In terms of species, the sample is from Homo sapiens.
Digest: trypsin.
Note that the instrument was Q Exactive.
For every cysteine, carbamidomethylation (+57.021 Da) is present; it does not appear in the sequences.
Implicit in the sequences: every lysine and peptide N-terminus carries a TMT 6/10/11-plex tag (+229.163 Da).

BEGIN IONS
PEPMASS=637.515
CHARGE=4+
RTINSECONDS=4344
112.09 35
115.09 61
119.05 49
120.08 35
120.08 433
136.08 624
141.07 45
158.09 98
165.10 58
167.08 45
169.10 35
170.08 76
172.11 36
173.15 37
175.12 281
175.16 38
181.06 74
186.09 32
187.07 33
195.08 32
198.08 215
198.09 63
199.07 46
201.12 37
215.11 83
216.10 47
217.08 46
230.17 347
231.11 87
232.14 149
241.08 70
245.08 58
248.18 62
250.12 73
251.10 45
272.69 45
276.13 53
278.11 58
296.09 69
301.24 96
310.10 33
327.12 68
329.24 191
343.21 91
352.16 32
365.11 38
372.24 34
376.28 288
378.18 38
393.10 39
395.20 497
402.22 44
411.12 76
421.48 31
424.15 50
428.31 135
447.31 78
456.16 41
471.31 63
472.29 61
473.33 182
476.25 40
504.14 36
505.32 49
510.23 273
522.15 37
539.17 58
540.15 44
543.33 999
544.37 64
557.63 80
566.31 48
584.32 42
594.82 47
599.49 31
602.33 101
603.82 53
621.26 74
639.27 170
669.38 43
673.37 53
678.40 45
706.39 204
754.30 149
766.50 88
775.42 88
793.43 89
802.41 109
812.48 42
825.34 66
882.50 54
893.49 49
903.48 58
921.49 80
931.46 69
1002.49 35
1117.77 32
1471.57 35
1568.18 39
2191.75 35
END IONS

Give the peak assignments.
y1 at 175.12 | y2 at 232.14 | y3 at 395.20 | y4 at 510.23 | y5 at 639.27 | y6 at 754.30 | y7 at 825.34 | b1 at 329.24 | b2 at 428.31 | b3 at 543.33 | b4 at 706.39 | b5 at 793.43 | b6 at 921.49 | y1-17 at 158.09 | y2-17 at 215.11 | y3-17 at 378.18 | y5-18 at 621.26 | b5-18 at 775.42 | b6-18 at 903.48 | a1 at 301.24 | a4 at 678.40 | a6 at 893.49 | internal DA at 187.07 | internal SQ-18 at 198.09 | internal SQ at 216.10 | internal DE-28 at 217.08 | internal DE at 245.08 | internal YS at 251.10 | internal QF at 276.13 | imm R-17 at 112.09 | imm F at 120.08 | imm Y at 136.08 | cleaved tag at 230.17

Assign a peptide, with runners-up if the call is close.
VVDYSQFQES[Phospho]DDADEDYGR 0.99